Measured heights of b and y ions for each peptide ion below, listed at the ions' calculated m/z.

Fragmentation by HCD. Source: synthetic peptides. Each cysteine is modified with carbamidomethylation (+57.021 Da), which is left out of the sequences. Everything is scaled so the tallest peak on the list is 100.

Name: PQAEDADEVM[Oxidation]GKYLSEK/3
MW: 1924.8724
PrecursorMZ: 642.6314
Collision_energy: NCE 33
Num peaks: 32
147.113 34 y1
226.119 100 b2
276.155 15 y2
297.156 27 b3
363.187 41 y3
384.219 2 y6++
412.729 7 y7++
426.198 16 b4
476.271 22 y4
486.247 19 y8++
535.781 14 y9++
541.225 25 b5
600.302 10 y10++
612.262 14 b6
639.335 40 y5
657.816 11 y11++
693.334 11 y12++
727.289 43 b7
750.848 15 y13++
767.430 9 y6
815.369 11 y14++
824.451 64 y7
850.888 44 y15++
856.332 33 b8
914.917 8 y16++
955.400 8 b9
971.487 46 y8
1070.555 12 y9
1199.598 6 y10
1314.625 5 y11
1385.662 2 y12
1500.689 1 y13

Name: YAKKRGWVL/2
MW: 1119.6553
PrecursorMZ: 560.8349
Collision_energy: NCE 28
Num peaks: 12
132.102 6 y1
231.170 4 y2
235.108 7 b2
443.785 32 y7++
445.753 17 b7++
479.303 19 y8++
495.288 100 b8++
630.372 6 y5
758.467 21 y6
886.562 19 y7
890.500 5 b7
957.599 4 y8

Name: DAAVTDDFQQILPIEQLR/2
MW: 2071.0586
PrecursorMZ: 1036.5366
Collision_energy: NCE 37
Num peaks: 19
175.119 15 y1
187.071 33 b2
258.108 50 b3
288.203 6 y2
357.177 10 b4
416.262 14 y3
458.225 2 b5
545.304 11 y4
688.278 2 b7
755.441 100 y6
835.347 3 b8
868.525 47 y7
981.609 24 y8
1109.668 21 y9
1237.726 14 y10
1384.795 9 y11
1499.822 6 y12
1614.849 7 y13
1715.896 7 y14

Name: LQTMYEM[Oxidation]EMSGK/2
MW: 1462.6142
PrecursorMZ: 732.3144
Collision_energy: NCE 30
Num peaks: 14
147.113 9 y1
204.134 12 y2
242.150 85 b2
291.166 26 y3
343.198 36 b3
422.207 17 y4
495.699 3 y8++
551.249 12 y5
561.219 2 y9++
698.285 19 y6
827.327 33 y7
990.391 66 y8
1121.431 37 y9
1222.479 100 y10

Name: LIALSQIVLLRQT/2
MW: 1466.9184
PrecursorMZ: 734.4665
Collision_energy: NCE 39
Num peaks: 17
120.066 2 y1
227.175 100 b2
248.124 5 y2
298.213 61 b3
404.225 25 y3
411.297 4 b4
498.329 2 b5
517.309 20 y4
626.387 4 b6
630.393 29 y5
729.462 53 y6
739.471 3 b7
842.546 32 y7
970.604 22 y8
1057.636 64 y9
1170.720 19 y10
1241.758 41 y11

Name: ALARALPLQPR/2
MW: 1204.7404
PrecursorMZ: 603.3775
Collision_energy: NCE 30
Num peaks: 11
175.119 33 y1
185.128 29 b2
272.172 30 y2
347.224 16 b7++
412.267 26 b4
596.388 32 b6
610.367 95 y5
723.451 28 y6
794.488 69 y7
806.525 29 b8
934.583 100 b9

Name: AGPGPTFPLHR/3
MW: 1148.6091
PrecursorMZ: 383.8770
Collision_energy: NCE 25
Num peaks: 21
129.066 14 b2
156.593 2 y2++
175.119 11 y1
226.119 1 b3
261.661 56 y4++
283.140 5 b4
312.178 29 y2
335.195 7 y5++
385.719 3 y6++
425.262 24 y3
434.245 38 y7++
462.756 40 y8++
481.241 4 b6
511.283 21 y9++
522.315 100 y4
539.793 8 y10++
628.309 1 b7
669.383 19 y5
770.431 12 y6
867.484 4 y7
924.505 8 y8

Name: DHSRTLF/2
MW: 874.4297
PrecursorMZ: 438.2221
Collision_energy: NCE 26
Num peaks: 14
166.086 19 y1
248.617 1 b4++
253.093 57 b2
279.170 2 y2
299.141 18 b5++
340.125 3 b3
355.683 38 b6++
380.709 44 y6++
496.226 3 b4
536.319 8 y4
597.274 10 b5
623.351 100 y5
710.358 15 b6
760.410 1 y6

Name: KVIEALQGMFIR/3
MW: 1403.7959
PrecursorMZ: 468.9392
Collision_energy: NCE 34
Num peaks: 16
175.119 30 y1
218.139 3 y3++
228.171 3 b2
283.660 2 y4++
288.203 18 y2
327.713 2 b6++
341.255 7 b3
420.253 2 b8++
435.271 48 y3
470.297 8 b4
541.334 68 b5
566.312 15 y4
623.333 100 y5
654.419 22 b6
751.392 28 y6
839.499 3 b8

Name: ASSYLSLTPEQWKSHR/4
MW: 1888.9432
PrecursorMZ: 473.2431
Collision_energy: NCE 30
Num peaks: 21
159.076 7 b2
175.119 7 y1
312.178 2 y2
356.518 19 y8+++
390.200 5 y9+++
399.210 9 y3
409.172 3 b4
421.225 4 y6++
485.746 7 y7++
522.256 2 b5
527.305 5 y4
534.273 100 y8++
584.797 28 y9++
609.288 2 b6
641.339 4 y10++
684.855 7 y11++
713.384 5 y5
741.397 2 y12++
841.443 4 y6
970.485 2 y7
1067.538 2 y8

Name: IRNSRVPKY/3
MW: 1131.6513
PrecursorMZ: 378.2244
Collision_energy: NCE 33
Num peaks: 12
182.081 38 y1
270.192 3 b2
310.176 4 y2
314.188 100 b5++
363.722 24 b6++
384.235 2 b3
407.229 3 y3
412.248 8 b7++
471.267 4 b4
476.296 58 b8++
627.369 1 b5
823.490 2 b7

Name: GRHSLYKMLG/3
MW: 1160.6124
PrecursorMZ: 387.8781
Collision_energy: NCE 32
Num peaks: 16
176.098 45 b3++
189.123 34 y2
214.130 73 b2
219.614 34 b4++
276.156 16 b5++
320.164 10 y3
351.189 85 b3
357.688 12 b6++
421.735 16 b7++
438.221 91 b4
448.259 20 y4
487.255 40 b8++
551.305 77 b5
611.322 16 y5
714.368 100 b6
842.463 18 b7

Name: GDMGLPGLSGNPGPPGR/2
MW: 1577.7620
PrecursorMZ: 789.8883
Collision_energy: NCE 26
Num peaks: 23
304.096 1 b3
329.193 1 y3
361.118 11 b4
426.246 7 y4
474.202 31 b5
483.267 2 y5
553.291 100 y12++
571.254 2 b6
580.320 20 y6
609.833 4 y13++
628.276 1 b7
694.363 2 y7
703.864 1 y15++
741.360 5 b8
751.385 7 y8
828.392 2 b9
838.417 14 y9
951.501 2 y10
999.456 3 b11
1008.522 6 y11
1105.575 94 y12
1153.531 1 b13
1275.680 1 y14

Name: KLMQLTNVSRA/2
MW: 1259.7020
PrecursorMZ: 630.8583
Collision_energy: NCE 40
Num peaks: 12
242.186 17 b2
246.156 8 y2
333.188 17 y3
373.227 6 b3
415.234 4 b7++
432.257 13 y4
546.299 19 y5
647.347 65 y6
760.431 67 y7
888.490 60 y8
1019.530 100 y9
1132.614 46 y10